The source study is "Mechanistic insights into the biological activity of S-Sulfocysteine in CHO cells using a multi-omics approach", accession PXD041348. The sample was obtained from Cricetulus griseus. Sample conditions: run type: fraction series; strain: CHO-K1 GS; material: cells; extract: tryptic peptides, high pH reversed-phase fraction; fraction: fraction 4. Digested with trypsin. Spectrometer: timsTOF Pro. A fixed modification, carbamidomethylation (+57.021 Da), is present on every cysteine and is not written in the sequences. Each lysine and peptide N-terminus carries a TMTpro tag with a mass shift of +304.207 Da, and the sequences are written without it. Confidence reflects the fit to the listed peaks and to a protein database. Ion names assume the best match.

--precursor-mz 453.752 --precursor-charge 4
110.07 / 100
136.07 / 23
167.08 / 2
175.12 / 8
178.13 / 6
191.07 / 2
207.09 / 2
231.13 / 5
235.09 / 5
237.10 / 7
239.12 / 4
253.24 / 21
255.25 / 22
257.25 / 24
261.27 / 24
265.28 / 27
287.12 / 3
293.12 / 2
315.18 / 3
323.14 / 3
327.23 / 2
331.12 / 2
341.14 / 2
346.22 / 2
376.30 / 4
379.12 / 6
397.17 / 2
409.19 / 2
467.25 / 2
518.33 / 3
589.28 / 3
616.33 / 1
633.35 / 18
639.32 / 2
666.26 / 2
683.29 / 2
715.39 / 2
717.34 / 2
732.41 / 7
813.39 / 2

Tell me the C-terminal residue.
R (arginine).

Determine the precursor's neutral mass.
Take the m/z, subtract 1.00728, multiply what remains by 4, and you get 1810.979 Da.

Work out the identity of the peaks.
110.07 -> H immonium | 175.12 -> y1 | 315.18 -> y7 3+ | 409.19 -> y3-NH3 | 518.33 -> b2 | 589.28 -> y4 | 616.33 -> b3-NH3 | 633.35 -> b3 | 639.32 -> y10-NH3 2+ | 715.39 -> b4-NH3 | 717.34 -> y5 | 732.41 -> b4 | 813.39 -> y6-NH3

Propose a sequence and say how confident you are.
VNDVHLLQYNHR, high